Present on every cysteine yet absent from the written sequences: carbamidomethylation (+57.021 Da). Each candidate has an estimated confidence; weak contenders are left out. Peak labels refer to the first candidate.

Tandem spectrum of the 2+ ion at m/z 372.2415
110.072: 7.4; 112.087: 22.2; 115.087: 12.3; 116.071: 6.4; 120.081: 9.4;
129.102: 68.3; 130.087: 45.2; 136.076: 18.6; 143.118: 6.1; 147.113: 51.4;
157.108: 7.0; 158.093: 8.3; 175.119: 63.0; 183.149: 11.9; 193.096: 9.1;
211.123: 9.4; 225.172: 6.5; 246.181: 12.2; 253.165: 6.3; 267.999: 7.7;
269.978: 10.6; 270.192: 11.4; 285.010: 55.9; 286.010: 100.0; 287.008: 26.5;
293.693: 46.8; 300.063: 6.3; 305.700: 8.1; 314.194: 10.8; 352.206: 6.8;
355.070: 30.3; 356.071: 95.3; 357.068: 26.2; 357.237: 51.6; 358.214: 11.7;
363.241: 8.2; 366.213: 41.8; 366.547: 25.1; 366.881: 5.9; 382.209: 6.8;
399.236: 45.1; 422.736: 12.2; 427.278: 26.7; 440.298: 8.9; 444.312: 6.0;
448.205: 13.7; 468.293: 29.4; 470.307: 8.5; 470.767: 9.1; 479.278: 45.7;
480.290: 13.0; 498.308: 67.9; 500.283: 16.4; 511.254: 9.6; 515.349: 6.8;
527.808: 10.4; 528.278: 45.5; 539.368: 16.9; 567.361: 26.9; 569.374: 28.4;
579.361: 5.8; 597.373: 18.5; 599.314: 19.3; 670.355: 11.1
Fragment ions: nothing assigned
Assignment: no peptide assigned
Neutral mass: 742.468 Da

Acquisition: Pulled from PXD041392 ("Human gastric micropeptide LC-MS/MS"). Species: Homo sapiens. Experimental condition: extract: 3-10 kDa ultrafiltration fraction. Proteolysis was carried out with trypsin. Mass spectrometer: Orbitrap Fusion Lumos.